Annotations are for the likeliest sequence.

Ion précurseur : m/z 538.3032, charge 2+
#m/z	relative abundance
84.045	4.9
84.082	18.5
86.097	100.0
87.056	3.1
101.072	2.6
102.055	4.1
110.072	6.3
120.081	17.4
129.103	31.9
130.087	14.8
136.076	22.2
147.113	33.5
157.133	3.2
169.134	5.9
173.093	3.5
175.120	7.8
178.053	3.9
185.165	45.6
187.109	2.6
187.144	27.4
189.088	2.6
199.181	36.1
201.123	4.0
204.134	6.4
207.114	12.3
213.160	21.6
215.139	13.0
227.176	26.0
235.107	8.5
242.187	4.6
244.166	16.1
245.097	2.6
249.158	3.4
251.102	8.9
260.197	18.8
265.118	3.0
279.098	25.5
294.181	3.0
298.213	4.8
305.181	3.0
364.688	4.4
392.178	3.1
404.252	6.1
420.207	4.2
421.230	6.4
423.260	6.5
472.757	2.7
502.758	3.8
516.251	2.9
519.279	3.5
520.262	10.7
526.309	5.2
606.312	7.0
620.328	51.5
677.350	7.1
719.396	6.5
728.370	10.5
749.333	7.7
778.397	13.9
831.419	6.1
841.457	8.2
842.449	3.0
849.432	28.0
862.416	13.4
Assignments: y1 at 147.113; y2 at 260.197; y4 at 404.252; y5 at 519.279; y6 at 606.312; y7 at 677.350; y8 at 778.397; y9 at 849.432; b2 at 227.176; b3 at 298.213; y1-H2O at 129.103; y1-NH3 at 130.087; y2-H2O at 242.187; y9-H2O at 831.419; y10-H2O++ at 472.757; a2 at 199.181; K-NH3 immonium at 84.082; L/I immonium at 86.097
Assignment: LLATASN(deam)GSLK (99%)
Formula: C46H82N12O17
Monoisotopic mass: 1074.5921 Da
Mass error: -0.2 ppm
Explained intensity: 45%
Bond coverage: 8 of 10
Organism: Saccharomyces cerevisiae
Measured neutral mass: 1074.592 Da
Residues the ladder does not order: G8-S9

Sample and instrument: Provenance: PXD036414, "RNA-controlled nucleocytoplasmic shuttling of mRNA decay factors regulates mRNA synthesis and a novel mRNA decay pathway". The sample analysed here came from Saccharomyces cerevisiae. FLAG-tagged Xrn1 interactome affinity purified from yeast, separated by SDS-PAGE, in-gel trypsin digestion, LC-MS/MS on Q Exactive. Experimental condition: treatment: anti-FLAG pull-down (bait Xrn1-FLAG); extract: SDS-PAGE in-gel tryptic digest. Proteolytic enzyme: trypsin. Instrument: Q Exactive, HCD.